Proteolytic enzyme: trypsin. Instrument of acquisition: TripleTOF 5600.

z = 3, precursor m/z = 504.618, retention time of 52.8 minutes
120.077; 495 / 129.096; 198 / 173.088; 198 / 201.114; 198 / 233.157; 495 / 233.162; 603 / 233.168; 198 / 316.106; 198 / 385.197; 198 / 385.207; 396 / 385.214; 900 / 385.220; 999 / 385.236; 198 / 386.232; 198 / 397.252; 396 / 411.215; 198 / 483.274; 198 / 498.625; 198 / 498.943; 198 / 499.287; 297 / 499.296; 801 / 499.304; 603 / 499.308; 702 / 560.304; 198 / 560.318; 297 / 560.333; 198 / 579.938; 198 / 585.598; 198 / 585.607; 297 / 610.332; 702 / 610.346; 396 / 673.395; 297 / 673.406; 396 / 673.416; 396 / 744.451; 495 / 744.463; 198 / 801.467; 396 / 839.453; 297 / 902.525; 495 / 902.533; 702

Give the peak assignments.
{"397.252": "y3 +HLK", "560.318": "y4 +Y", "673.406": "y5 +I", "744.451": "y6 +A", "801.467": "y7 +G", "902.525": "y8 +T", "385.220": "b3 +RLD", "610.332": "b5 +PQ", "839.453": "b8 +TGA", "411.215": "b8-H2O^2+", "498.943": "prec-NH3^3+"}

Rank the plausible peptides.
RLDPQTGAIYHLK
Assignment confidence: 99%

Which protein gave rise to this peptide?
adenylate kinase (CHLRE_12g494850v5, A8JDN2), residues 159 to 171.

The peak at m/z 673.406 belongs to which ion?
The ion at m/z 673.406 is y5, corresponding to the last 5 residues (IYHLK), charge 1+.

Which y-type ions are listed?
y3, y4, y5, y6, y7 and y8.

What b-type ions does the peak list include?
b3, b5 and b8.